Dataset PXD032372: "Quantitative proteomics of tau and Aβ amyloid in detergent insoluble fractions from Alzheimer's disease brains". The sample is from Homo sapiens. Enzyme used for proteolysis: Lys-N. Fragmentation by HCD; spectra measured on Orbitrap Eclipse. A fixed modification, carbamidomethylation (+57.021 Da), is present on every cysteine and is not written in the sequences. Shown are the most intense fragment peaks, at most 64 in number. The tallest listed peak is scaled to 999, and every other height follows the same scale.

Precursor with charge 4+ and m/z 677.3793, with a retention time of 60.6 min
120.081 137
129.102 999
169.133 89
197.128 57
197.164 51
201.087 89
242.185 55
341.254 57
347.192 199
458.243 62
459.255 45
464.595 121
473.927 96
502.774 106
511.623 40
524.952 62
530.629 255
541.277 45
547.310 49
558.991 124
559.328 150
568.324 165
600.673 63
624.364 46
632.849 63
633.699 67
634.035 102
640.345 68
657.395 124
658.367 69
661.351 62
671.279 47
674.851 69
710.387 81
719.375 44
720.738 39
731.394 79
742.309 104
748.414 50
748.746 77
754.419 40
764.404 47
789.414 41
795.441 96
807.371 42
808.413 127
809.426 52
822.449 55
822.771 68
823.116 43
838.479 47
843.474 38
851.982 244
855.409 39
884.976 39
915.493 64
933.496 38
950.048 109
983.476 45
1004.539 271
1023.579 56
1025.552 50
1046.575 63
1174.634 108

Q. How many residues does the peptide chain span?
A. Length: 27 residues.

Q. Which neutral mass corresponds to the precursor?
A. Take the m/z, subtract 1.00728, multiply what remains by 4, and you get 2705.488 Da.

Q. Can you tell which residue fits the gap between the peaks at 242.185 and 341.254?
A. The two peaks differ by 99.069; this matches valine (V), residue mass 99.068.

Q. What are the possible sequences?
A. KLVGGTTPGKGGQTHLGLPVFNTVKEA [near certain, 99%]

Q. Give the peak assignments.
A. {"120.081": "immonium F", "169.133": "internal PV-CO", "197.128": "internal PV", "201.087": "y2-H2O", "242.185": "b2", "341.254": "b3", "347.192": "y3", "458.243": "internal PVFN", "473.927": "b15 3+", "502.774": "y9 2+", "511.623": "b16 3+", "530.629": "b17 3+", "547.310": "y5", "568.324": "b18 3+", "600.673": "b19 3+", "632.849": "b14-H2O 2+", "633.699": "b20 3+", "634.035": "b20 3+ isotope", "657.395": "b7", "661.351": "y6", "710.387": "b15 2+", "720.738": "b22 3+", "754.419": "b23 3+", "789.414": "y24 3+", "795.441": "b17 2+", "808.413": "y7", "822.449": "y25 3+", "843.474": "b18-NH3 2+", "851.982": "b18 2+", "950.048": "b20 2+", "1004.539": "y9", "1023.579": "b21 2+", "1025.552": "y20 2+", "1174.634": "y11"}

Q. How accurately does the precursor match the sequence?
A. Taking 677.3789 as the calculated m/z, the error equals +0.6 ppm.